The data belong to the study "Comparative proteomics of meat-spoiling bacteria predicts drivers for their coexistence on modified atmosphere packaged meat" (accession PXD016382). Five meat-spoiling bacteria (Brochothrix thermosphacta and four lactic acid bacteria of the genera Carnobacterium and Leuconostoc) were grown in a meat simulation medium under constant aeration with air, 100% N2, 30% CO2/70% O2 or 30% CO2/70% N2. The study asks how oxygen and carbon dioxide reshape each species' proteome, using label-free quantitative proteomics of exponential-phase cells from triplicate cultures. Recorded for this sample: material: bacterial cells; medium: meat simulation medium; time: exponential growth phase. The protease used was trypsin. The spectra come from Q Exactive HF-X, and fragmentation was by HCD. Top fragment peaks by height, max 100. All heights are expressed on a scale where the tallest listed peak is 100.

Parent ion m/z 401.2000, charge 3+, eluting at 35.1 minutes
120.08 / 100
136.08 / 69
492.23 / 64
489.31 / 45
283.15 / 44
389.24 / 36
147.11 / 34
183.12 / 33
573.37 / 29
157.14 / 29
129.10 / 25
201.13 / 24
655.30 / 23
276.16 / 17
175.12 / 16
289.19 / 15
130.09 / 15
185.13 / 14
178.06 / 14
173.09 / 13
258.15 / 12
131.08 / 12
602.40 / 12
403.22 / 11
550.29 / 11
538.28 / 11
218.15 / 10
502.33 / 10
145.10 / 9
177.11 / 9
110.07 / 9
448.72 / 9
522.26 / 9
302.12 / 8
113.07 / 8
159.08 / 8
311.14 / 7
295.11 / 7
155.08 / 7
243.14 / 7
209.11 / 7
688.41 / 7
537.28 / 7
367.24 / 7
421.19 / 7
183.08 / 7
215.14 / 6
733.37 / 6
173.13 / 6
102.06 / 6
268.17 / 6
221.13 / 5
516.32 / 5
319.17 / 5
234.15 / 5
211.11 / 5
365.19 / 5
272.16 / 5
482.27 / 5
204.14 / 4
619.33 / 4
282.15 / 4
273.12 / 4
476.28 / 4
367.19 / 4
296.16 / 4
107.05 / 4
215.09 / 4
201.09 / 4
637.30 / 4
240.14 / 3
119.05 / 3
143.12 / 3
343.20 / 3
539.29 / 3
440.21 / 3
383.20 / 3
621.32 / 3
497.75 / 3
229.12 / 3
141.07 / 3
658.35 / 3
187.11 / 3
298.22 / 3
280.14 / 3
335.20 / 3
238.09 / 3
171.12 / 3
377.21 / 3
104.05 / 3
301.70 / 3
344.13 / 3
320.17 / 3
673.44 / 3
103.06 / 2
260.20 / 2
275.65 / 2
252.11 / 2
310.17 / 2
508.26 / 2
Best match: GTFYNHFTSK
Confidence: 0.99
Modifications: none
Formula: C56H76N14O16
Error: +18.1 ppm
Matched intensity: 30%
Protein: Putative transcriptional regulator (TetR/AcrR family) (BTBSAS_140046, A0A1D2L5Z2)
Protein positions: 38-47
Measured neutral mass: 1200.578 Da
Order not shown by the fragments: G1-T2
Peak identities: 120.08: imm F; 136.08: imm Y; 147.11: y1; 129.10: y1-H2O; 130.09: y1-NH3; 131.08: a2; 110.07: imm H; 448.72: y7²⁺; 522.26: y8²⁺; 159.08: b2; 733.37: y6; 234.15: y2; 482.27: y4; 619.33: y5; 367.19: y6²⁺; 440.21: y7-NH3²⁺; 141.07: b2-H2O; 335.20: y3; 310.17: y5²⁺